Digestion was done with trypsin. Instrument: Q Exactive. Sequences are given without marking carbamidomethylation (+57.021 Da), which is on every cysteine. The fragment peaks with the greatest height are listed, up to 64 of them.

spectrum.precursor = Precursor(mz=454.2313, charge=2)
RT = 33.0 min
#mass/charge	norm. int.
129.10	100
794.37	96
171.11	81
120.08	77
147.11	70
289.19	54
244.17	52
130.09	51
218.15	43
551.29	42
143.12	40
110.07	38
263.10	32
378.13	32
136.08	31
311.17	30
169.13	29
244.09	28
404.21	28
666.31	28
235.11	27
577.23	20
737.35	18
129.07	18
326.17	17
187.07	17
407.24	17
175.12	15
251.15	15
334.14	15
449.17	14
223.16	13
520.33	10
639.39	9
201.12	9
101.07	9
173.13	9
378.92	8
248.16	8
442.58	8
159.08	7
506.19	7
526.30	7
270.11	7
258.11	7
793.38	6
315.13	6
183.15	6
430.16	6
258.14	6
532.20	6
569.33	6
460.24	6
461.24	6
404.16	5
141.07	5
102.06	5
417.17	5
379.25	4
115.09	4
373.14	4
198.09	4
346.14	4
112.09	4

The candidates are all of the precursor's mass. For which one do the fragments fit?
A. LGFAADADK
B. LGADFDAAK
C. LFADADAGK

It's B: LGADFDAAK. Matched b and y ions stand at 4 for A, 9 for B and 3 for C.

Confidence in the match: 99%
Peak assignments:
m/z 147.11: y1
m/z 218.15: y2
m/z 289.19: y3
m/z 404.21: y4
m/z 551.29: y5
m/z 666.31: y6
m/z 737.35: y7
m/z 794.37: y8
m/z 171.11: b2
m/z 129.10: y1-H2O
m/z 130.09: y1-NH3
m/z 201.12: y2-NH3
m/z 143.12: a2
m/z 101.07: internal GA-CO
m/z 129.07: internal GA
m/z 159.08: internal AD-CO
m/z 187.07: internal AD
m/z 235.11: internal DF-CO
m/z 244.09: internal GAD
m/z 258.11: internal DAA
m/z 263.10: internal DF
m/z 334.14: internal ADF
m/z 378.13: internal DFD
m/z 449.17: internal ADFD
m/z 120.08: F immonium